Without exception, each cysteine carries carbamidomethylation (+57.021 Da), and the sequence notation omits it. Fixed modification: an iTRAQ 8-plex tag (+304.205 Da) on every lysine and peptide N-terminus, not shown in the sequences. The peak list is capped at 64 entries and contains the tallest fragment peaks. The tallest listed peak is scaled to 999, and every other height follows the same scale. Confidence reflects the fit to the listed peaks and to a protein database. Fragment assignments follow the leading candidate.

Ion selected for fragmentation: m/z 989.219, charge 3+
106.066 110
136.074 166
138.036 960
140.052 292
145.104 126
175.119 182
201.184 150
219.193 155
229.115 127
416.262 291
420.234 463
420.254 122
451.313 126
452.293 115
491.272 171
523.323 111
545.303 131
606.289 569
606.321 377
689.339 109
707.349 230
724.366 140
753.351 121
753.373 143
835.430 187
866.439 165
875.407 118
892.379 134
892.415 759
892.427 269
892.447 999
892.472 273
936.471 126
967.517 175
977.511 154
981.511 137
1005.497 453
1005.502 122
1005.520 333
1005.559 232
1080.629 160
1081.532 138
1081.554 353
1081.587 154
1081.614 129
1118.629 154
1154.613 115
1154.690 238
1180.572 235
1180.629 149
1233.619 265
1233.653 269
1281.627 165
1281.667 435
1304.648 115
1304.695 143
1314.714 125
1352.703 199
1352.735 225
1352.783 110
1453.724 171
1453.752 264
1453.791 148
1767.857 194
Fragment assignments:
y1 +K 451.313
b2 +FA 523.323
b7 981.511
b10 +VYA 1314.714
imm Y 136.074
Match: FATNVSGVYAIGDVIPGPMLAHK - low, 60%; or DTPHRLPPAIAHAQTPHAAPRLHR via the M+1 peak - very low, 15%
Precursor neutral mass: 2964.635 Da

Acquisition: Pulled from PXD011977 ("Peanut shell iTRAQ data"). Species sampled: Arachis hypogaea. Proteins were proteolysed with trypsin. The data come from TripleTOF 5600.